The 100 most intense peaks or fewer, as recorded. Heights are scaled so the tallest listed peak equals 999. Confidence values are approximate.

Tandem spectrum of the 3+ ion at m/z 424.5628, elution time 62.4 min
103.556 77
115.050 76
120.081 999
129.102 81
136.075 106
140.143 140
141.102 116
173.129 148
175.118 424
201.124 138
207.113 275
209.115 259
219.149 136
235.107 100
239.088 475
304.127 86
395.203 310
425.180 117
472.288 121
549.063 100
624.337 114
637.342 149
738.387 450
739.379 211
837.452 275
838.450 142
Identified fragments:
175.118 y1
395.203 y3
637.342 y4
738.387 y5
837.452 y6
201.124 b2
173.129 a2
207.113 int(SF-CO)
235.107 int(SF)
120.081 imm F
136.075 imm Y
838.450 y6 M+1
Rank 1: LSSFVTK(+114.04)GYR
How sure: 99%
Modified residues: a diglycine remnant of ubiquitin on K7
Precursor error: -0.3 ppm
Share of listed intensity explained: 63%
Bonds covered: 6 of 9
Protein match: Multifunctional protein CAD (CAD, P27708)
Residues: 1405-1414
Taxon: Homo sapiens
Observed mass: 1270.667 Da
Order taken from the database: L1-S2, S3-F4, G8-Y9

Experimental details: Sample: Homo sapiens. The study asks which proteins become ubiquitylated when human colon carcinoma cells are exposed to hyperosmotic stress. HCT116 cells were treated with 0.2 M sucrose for 0, 15 or 30 min in two biological replicate experiments, and di-Gly (ubiquitin remnant) peptides were profiled label-free. Experimental condition: strain: HCT116; material: cells; health: colon carcinoma; treatment: untreated; dose: 0 M; time: 0 min; extract: di-Gly peptide enrichment of TUBE-captured ubiquitylated proteins. Cleavage enzyme: trypsin. Instrument of acquisition: Q Exactive.